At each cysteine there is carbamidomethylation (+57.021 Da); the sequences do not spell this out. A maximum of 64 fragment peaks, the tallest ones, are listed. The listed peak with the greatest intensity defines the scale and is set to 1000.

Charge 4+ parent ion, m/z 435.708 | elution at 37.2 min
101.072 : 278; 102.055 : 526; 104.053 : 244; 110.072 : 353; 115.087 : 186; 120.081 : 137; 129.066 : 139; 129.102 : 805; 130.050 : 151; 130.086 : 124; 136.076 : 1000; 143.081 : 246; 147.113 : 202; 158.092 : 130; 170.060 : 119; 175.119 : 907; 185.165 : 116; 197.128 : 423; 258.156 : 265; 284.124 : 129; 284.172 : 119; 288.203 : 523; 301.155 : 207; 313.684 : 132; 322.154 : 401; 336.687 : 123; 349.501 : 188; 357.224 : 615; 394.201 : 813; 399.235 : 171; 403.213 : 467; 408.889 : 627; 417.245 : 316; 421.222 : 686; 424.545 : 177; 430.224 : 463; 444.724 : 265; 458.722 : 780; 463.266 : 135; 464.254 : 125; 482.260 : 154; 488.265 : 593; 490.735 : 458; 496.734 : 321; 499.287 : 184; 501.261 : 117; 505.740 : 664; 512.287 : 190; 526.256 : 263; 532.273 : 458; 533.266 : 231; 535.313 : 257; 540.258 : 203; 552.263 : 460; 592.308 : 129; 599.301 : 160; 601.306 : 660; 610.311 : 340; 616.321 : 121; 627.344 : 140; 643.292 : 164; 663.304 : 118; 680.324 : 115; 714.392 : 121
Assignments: 175.119 y1, 288.203 y2, 417.245 y3, 532.273 y4, 535.313 b4, 336.687 b5²⁺, 394.201 b6²⁺, 458.722 b7²⁺, 540.258 b8²⁺, 158.092 y1-NH3, 399.235 y3-H2O, 322.154 y5-H2O²⁺, 101.072 imm. Q, 102.055 imm. E, 110.072 imm. H, 136.076 imm. Y
Peptide candidates:
1. LRQHHDEYEDEIR (99%)
Modified residues: none
Calculated monoisotopic mass: 1738.8023 Da
Explained intensity: 35%
Bond coverage: 9 of 12
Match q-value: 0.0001
Observed mass: 1738.803 Da
Order taken from the database: L1-H4
Apparently also in the isolation window: QLKEQQMVM[Oxidation]R, charge 3, m/z 436.23; its peaks: 421.222 y3, 499.287 b4, 552.263 y4, 627.344 b5, 680.324 y5

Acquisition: The sample was prepared from Mus musculus. The protease here was trypsin.